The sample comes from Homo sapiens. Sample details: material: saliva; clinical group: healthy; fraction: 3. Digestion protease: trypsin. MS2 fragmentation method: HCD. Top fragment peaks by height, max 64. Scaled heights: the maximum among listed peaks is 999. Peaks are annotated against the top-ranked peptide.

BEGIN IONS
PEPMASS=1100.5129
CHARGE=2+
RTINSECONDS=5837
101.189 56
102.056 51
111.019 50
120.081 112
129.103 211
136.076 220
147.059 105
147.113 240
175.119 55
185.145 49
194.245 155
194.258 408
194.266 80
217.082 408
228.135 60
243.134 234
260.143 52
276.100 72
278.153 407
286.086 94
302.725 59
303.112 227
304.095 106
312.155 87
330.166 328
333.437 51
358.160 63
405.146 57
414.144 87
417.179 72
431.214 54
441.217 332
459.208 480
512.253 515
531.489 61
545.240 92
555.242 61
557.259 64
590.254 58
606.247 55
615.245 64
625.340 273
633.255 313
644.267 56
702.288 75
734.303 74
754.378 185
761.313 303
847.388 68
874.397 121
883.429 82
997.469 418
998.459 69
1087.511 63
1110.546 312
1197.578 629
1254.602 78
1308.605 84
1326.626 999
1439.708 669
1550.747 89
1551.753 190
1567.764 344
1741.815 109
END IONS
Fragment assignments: 147.113 -> y1; 278.153 -> y2; 441.217 -> y3; 512.253 -> y4; 625.340 -> y5; 754.378 -> y6; 883.429 -> y7; 997.469 -> y8; 1110.546 -> y9; 1197.578 -> y10; 1326.626 -> y11; 1439.708 -> y12; 1567.764 -> y13; 633.255 -> b5; 761.313 -> b6; 874.397 -> b7; 129.103 -> y1-H2O; 260.143 -> y2-H2O; 1308.605 -> y11-H2O; 1550.747 -> y13-NH3; 615.245 -> b5-H2O; 217.082 -> int. ES; 228.135 -> int. LN; 243.134 -> int. LE; 312.155 -> int. IES-H2O; 330.166 -> int. IES; 358.160 -> int. DLE; 102.056 -> immonium E; 136.076 -> immonium Y
Proposed peptide: (carb)-TDLEMQIESLNEELAYMK
Chance of being right: 99%
Chemical formula: C93H150N22O35S2
Calculated mass: 2199.0075 Da
Matched intensity: 69%
Measured neutral mass: 2199.011 Da
Residues the ladder does not order: T1-M5